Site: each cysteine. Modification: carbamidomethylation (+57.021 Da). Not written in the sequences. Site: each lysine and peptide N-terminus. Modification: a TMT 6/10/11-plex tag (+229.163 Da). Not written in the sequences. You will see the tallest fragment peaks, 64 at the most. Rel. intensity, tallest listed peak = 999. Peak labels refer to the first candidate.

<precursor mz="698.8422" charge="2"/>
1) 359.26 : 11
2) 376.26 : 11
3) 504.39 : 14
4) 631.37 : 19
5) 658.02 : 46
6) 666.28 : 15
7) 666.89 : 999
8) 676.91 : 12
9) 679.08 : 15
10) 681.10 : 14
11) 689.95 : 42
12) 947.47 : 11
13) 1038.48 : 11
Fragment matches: 359.26 = b1+; 947.47 = b6+; 689.95 = p-H2O++
Suggested sequence: ETLENMM[+15.9949]QR
Confidence: 0.80
Other candidates: ETLENM[+15.9949]MQR (prob. 0.05)
Taxon: Homo sapiens
Observed mass: 1395.670 Da

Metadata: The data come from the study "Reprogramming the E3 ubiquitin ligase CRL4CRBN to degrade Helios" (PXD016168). Source species: Homo sapiens. Recorded for this sample: run type: fraction series; strain: Jurkat; material: cells; health: T-cell acute lymphoblastic leukemia cell line; time: 4 hours; tmt channels: vehicle (DMSO) x3, ALV1 1 µM, ALV2 1 µM; fraction: 9. Proteolysis was carried out with trypsin. These are CID spectra acquired on Orbitrap Fusion Lumos. The fragment scans are low resolution (about ±0.5 m/z).